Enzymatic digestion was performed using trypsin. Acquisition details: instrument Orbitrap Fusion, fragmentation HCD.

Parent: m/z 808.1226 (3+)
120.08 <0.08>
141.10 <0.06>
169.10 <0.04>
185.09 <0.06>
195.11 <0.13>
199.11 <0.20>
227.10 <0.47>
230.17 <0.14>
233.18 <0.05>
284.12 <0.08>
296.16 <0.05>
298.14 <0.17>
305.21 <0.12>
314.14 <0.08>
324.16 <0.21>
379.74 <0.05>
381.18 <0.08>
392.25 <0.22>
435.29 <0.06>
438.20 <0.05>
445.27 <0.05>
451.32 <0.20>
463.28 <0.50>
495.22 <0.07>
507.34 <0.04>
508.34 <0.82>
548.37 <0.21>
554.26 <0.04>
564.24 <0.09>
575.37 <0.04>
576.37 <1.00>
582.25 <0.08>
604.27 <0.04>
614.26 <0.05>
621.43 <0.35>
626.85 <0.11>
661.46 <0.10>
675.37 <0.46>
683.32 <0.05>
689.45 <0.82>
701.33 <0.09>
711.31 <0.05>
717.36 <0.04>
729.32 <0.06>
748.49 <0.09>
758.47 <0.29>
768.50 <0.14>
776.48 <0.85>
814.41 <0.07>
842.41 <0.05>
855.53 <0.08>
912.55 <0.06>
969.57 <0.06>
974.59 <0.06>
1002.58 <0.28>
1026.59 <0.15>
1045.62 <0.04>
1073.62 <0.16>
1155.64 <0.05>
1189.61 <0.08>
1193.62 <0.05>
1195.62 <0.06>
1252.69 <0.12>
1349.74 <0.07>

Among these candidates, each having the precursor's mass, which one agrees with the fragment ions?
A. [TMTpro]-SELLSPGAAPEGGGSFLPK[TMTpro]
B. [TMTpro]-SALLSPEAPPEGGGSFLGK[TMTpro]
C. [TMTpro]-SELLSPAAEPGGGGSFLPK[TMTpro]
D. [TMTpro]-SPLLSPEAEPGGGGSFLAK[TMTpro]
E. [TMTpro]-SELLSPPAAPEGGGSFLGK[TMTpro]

B, that is, [TMTpro]-SALLSPEAPPEGGGSFLGK[TMTpro]. Count the b and y ions that match: 4 for A, 20 for B, 8 for C, 2 for D and 12 for E.

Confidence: near certain
Peak labels: Imm-F at 120.08; internal AP-CO at 141.10; internal AP at 169.10; internal SP at 185.09; internal PP at 195.11; internal PE-CO at 199.11; internal PE at 227.10; internal PEG at 284.12; internal PEA at 298.14; whole tag at 305.21; internal SPE at 314.14; internal PPE at 324.16; internal PPEG at 381.18; b1 at 392.25; a2 at 435.29; internal PPEGG at 438.20; b2-H2O at 445.27; y1 at 451.32; b2 at 463.28; internal PPEGGG at 495.22; y2 at 508.34; a3 at 548.37; b3 at 576.37; y3 at 621.43; y10 2+ at 626.85; a4 at 661.46; y11 2+ at 675.37; b4 at 689.45; a5 at 748.49; b5-H2O at 758.47; y4 at 768.50; b5 at 776.48; y5 at 855.53; y6 at 912.55; y7 at 969.57; a7 at 974.59; b7 at 1002.58; y8 at 1026.59; a8 at 1045.62; b8 at 1073.62; y9 at 1155.64; y10 at 1252.69; y11 at 1349.74